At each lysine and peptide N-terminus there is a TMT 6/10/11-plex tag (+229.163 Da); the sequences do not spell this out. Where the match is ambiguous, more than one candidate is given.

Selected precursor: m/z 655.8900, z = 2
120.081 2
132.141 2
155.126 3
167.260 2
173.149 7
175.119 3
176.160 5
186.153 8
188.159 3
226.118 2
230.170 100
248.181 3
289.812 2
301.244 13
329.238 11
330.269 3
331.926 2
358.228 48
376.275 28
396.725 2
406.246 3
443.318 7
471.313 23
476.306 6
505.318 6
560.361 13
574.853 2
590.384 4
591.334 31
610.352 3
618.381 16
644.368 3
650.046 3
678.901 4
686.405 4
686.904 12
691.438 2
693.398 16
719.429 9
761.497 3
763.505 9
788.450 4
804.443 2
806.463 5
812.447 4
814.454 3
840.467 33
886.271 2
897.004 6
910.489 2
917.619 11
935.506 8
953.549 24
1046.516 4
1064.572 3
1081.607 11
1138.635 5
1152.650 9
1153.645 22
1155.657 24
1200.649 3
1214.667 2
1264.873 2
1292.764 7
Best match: QIFTSEK
Estimated confidence: firm, 99%
Alternatives: nothing close
Calculated mass: 1309.7647 Da
Mass error: +0.5 ppm
Backbone bonds with an ion: 6 of 6
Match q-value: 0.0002
Source protein: Stalled ribosome sensor GCN1 (GCN1, A0A8C0PIM7)
Stretches of unproven order: none
Ions assigned:
ion	m/z
immonium F	120.081
cleaved tag	230.170
b1	358.228
y1	376.275
a2	443.318
b2	471.313
y2	505.318
a3	590.384
b3	618.381
a4	691.438
y4	693.398
b4	719.429
b5-18	788.450
b5	806.463
y5	840.467
b6	935.506
y6	953.549

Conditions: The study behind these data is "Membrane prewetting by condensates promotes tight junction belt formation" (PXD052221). The sample was prepared from Canis lupus familiaris. Proteins were cut into peptides with trypsin. Measurements were performed with Orbitrap Fusion Lumos as the instrument.